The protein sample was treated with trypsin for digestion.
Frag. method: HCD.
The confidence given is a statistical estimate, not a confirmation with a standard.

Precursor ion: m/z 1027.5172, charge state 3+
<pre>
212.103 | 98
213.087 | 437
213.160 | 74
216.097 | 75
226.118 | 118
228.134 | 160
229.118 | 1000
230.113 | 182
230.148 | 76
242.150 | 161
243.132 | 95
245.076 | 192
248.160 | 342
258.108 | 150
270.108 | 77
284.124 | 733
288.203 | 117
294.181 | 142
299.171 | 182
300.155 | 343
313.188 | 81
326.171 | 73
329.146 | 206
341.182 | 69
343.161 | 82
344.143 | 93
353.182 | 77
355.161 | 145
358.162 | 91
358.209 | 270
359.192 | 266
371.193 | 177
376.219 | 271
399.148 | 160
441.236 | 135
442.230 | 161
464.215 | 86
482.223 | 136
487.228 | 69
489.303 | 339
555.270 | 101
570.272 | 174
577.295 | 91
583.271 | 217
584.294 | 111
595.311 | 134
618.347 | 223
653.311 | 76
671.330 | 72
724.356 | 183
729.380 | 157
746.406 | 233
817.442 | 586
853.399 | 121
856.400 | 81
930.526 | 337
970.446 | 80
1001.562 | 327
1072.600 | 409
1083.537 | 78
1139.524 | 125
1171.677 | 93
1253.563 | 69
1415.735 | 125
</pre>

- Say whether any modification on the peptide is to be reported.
  No modifications to list.

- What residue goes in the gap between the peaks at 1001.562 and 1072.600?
  The two peaks differ by 71.038; this matches alanine (A), residue mass 71.037.

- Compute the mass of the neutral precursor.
  The expression (m/z − 1.00728) × 3 evaluates to 3079.530 Da.

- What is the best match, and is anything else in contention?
  DIAPDAPTLEETNANLDEVAALAQELQTK, 0.99

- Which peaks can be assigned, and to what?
    248.160 y2+
  376.219 y3+
  489.303 y4+
  618.347 y5+
  746.406 y6+
  817.442 y7+
  930.526 y8+
  1001.562 y9+
  1072.600 y10+
  1171.677 y11+
  1415.735 y13+
  229.118 b2+
  300.155 b3+
  583.271 b6+
  230.148 y2-H2O+
  358.209 y3-H2O+
  359.192 y3-NH3+
  729.380 y6-NH3+
  212.103 int. QT-H2O
  213.087 int. PD
  216.097 int. TN
  228.134 int. NL
  230.113 int. QT
  242.150 int. LQ
  243.132 int. LE
  245.076 int. DE
  258.108 int. QE
  284.124 int. APD
  299.171 int. ANL
  313.188 int. LAQ
  329.146 int. AQE
  343.161 int. NLD
  344.143 int. DEV
  353.182 int. QEL-H2O
  355.161 int. APDA
  358.162 int. LDE
  371.193 int. QEL
  441.236 int. PTLE
  442.230 int. LAQE
  482.223 int. PDAPT
  595.311 int. PDAPTL